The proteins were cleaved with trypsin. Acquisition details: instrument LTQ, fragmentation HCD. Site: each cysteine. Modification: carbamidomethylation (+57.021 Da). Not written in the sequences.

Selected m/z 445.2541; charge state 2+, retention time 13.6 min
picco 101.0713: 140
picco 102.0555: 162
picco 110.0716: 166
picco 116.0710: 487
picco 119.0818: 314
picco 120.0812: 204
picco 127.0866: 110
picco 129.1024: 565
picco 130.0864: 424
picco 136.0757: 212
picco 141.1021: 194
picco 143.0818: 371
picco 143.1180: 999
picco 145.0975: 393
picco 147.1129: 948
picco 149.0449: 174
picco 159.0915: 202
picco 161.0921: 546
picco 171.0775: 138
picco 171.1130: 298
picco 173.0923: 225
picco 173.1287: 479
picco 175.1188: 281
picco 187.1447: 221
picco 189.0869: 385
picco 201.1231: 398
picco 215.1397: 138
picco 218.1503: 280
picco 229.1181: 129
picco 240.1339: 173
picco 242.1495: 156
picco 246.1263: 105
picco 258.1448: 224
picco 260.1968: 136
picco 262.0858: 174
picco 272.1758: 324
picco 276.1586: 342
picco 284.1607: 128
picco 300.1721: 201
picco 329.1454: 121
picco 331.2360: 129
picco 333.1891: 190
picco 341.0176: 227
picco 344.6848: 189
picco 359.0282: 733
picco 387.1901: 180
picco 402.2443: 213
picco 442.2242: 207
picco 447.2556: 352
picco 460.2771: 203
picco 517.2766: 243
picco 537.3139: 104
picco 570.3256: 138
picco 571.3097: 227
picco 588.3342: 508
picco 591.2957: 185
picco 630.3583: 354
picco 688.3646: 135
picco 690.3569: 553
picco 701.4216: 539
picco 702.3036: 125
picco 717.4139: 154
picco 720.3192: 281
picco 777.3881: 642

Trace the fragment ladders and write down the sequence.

The neutral mass calculated from the precursor m/z 445.2541 and charge 2+ is 888.494 Da.

y ions in order from the C-terminus, measured from water plus a proton (19.018):
y1 147.1129: +128.0951 = K
y2 260.1968: +113.0839 = L/I
y3 331.2360: +71.0392 = A
y4 460.2771: +129.0411 = E
y5 588.3342: +128.0571 = Q
y6 701.4216: +113.0874 = L/I
Last y -> MH+ (whole peptide): 188.08 = perhaps G + M, or S + T (order unknown)

Result: [188.08]LQEALK, incomplete where a mass is shown. Read L as L or I.

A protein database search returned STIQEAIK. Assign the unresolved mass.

188.08 Da is ST, whose residues add up to 188.080.
Total: 888.492 Da calculated, 888.494 Da from the precursor.

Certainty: 0.99
Annotated peaks: y1+ = 147.11, y2+ = 260.20, y3+ = 331.24, y4+ = 460.28, y5+ = 588.33, y6+ = 701.42, b2+ = 189.09, y1-H2O+ = 129.10, y1-NH3+ = 130.09, y5-H2O+ = 570.33, y5-NH3+ = 571.31, b2-H2O+ = 171.08, b3-H2O+ = 284.16, a2+ = 161.09, internal QEA = 329.15, imm. Q = 101.07, imm. E = 102.06